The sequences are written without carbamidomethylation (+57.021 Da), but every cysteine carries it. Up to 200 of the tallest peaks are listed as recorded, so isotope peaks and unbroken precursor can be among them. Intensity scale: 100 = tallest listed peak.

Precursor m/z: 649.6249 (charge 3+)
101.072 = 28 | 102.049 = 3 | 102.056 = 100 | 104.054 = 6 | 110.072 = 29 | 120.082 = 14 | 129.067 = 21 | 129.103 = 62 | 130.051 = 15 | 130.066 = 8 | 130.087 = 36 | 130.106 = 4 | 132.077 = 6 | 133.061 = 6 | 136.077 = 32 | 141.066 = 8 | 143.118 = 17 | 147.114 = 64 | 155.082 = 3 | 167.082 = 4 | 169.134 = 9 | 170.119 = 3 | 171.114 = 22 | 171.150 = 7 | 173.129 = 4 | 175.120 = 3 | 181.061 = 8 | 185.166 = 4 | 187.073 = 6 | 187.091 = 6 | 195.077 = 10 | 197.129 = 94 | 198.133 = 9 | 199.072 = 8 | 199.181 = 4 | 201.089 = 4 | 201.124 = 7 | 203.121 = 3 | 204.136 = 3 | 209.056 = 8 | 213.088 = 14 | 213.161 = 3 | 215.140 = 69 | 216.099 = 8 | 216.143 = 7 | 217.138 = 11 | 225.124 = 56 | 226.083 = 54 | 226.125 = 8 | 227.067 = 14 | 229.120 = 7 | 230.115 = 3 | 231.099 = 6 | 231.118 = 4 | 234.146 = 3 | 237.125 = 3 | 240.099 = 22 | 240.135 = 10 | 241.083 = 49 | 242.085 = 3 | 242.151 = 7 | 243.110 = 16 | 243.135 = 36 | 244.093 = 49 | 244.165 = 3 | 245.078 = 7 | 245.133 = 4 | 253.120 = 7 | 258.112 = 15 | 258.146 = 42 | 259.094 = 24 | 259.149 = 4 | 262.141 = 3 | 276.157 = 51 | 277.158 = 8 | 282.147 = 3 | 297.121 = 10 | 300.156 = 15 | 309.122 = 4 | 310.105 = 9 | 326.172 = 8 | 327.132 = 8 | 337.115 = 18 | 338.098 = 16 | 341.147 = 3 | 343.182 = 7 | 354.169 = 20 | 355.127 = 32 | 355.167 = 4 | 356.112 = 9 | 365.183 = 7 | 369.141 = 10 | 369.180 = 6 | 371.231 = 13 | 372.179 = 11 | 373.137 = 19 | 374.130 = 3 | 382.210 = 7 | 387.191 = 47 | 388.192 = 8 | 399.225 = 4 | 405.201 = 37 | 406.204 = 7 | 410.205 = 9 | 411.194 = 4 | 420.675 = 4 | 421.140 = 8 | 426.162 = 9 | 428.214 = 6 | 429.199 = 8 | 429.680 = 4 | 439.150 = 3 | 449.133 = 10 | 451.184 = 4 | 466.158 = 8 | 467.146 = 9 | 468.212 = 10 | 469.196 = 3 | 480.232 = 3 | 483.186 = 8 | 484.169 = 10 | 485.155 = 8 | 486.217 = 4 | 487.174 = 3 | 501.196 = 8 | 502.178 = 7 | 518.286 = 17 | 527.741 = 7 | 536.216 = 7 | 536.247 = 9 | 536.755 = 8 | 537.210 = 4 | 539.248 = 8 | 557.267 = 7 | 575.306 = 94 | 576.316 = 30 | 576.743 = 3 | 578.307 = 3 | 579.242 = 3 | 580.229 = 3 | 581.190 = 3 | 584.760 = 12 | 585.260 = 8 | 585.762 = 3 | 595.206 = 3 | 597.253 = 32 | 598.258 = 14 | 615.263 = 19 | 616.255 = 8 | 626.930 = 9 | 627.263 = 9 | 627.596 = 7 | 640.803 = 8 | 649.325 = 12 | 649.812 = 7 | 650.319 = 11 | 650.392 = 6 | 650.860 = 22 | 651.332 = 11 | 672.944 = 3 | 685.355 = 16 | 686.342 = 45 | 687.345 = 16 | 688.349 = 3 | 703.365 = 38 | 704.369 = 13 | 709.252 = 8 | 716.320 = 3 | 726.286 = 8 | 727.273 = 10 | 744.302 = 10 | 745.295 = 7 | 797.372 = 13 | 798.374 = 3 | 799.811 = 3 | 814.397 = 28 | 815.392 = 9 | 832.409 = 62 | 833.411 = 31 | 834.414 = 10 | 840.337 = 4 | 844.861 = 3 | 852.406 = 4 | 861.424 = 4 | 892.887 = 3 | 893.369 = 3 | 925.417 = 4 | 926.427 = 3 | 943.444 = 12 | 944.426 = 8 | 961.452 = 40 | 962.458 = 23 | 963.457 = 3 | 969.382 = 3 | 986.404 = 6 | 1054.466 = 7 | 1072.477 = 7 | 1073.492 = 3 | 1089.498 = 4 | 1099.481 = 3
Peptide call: ELENEENQEEQGLEEK (confident, 99%)
Modifications: none; Share of listed intensity explained: 61%; Bond coverage: 13 of 15; Species: Homo sapiens
What each peak is: a1 102.06; y5 575.31; a2 215.14; y1 147.11; y7 832.41; y1-H2O 129.10; b2-H2O 225.12; int EN-H2O 226.08; y2 276.16; int EE-H2O 241.08; int EN 244.09; y3-H2O 387.19; y6-NH3 686.34; y2-H2O 258.15; y8 961.45; y6 703.37; y3 405.20; b2 243.14; y1-NH3 130.09; b5-H2O 597.25; int ENE-H2O 355.13; y7 M+1 833.41; y7-H2O 814.40; Imm-Q 101.07; int EE 259.09; y8 M+1 962.46; int GL 171.11; int QE-H2O 240.10; b3-H2O 354.17; b5 615.26; int ENE 373.14; y4 518.29; int GL-CO 143.12; y6-H2O 685.36; int NQ 243.11; y6-NH3 M+1 687.35; int QE 258.11; int GLE 300.16; b5-H2O M+1 598.26; y6 M+1 704.37; y8-H2O 943.44; b3 372.18; b6 744.30; y7 M+2 834.41; b4-H2O 468.21; int EN-CO 216.10; y3-H2O M+1 388.19; y8-NH3 944.43; int EENQ 501.20; int GLEE 429.20; y2 M+1 277.16; int ENEE 502.18; a2 M+1 216.14; y6-H2O++ 343.18; y3 M+1 406.20; y9-NH3 1072.48; int EE-CO 231.10; int EQGL 428.21; b8 986.40; y2-H2O M+1 259.15; b4 486.22; b7-H2O 840.34; y6-NH3 M+2 688.35; int EE-H2O M+1 242.09; b4-NH3 469.20; int GLE-H2O 282.15; y8 M+2 963.46; b8-NH3 969.38; int QE-CO 230.12

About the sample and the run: Organism: Homo sapiens. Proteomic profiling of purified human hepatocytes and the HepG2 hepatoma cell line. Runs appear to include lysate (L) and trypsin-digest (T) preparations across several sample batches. Conditions of this sample: method: Q Exactive, LC-MS/MS. The proteins had been digested by trypsin. The data were collected using HCD fragmentation.